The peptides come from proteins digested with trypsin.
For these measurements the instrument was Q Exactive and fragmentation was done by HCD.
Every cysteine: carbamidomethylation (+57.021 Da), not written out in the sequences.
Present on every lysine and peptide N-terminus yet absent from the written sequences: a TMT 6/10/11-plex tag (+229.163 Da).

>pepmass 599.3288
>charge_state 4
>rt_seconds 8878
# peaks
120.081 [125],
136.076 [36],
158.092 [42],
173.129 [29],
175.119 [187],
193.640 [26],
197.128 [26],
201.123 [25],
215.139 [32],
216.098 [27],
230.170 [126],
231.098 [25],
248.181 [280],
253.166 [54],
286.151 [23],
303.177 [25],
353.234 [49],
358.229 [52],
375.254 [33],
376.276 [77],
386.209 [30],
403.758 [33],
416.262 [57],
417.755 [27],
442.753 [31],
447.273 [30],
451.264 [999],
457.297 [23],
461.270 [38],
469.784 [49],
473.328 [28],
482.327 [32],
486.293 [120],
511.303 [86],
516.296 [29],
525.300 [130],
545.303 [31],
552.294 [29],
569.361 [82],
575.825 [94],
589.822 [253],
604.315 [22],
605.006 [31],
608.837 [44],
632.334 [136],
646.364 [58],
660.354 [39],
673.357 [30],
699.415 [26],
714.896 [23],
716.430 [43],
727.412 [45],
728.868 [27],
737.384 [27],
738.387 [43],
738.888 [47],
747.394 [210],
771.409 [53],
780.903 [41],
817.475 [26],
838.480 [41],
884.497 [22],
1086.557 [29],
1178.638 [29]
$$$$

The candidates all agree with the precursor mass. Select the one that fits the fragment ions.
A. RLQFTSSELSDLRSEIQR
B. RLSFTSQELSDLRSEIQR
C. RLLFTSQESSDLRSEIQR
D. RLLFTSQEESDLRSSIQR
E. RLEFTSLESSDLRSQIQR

B, RLSFTSQELSDLRSEIQR. Matched b and y ions: 16 for A, 20 for B, 11 for C, 5 for D and 5 for E.

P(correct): 99%
Annotated peaks: y1+ 175.119, y2+ 303.177, y3+ 416.262, y4+ 545.303, y5+ 632.334, y7++ 451.264, y9++ 552.294, y10++ 608.837, y11++ 673.357, y12++ 737.384, y13++ 780.903, b1++ 193.640, b5++ 417.755, b6++ 461.270, b7++ 525.300, b8+ 1178.638, b8++ 589.822, b9++ 646.364, b11++ 747.394, b15+++ 660.354, y1-NH3+ 158.092, y2-NH3+ 286.151, y6-NH3+ 771.409, y6-NH3++ 386.209, y7-NH3+ 884.497, y7-NH3++ 442.753, y9-NH3+ 1086.557, y12-NH3++ 728.868, b2-NH3+ 482.327, b3-NH3+ 569.361, b4-NH3+ 716.430, b4-H2O++ 358.229, b5-NH3+ 817.475, b7-H2O++ 516.296, b11-H2O++ 738.387, b11-NH3++ 738.888, internal LS-CO 173.129, internal LS 201.123, internal SQ 216.098, imm. F 120.081, intact tag 230.170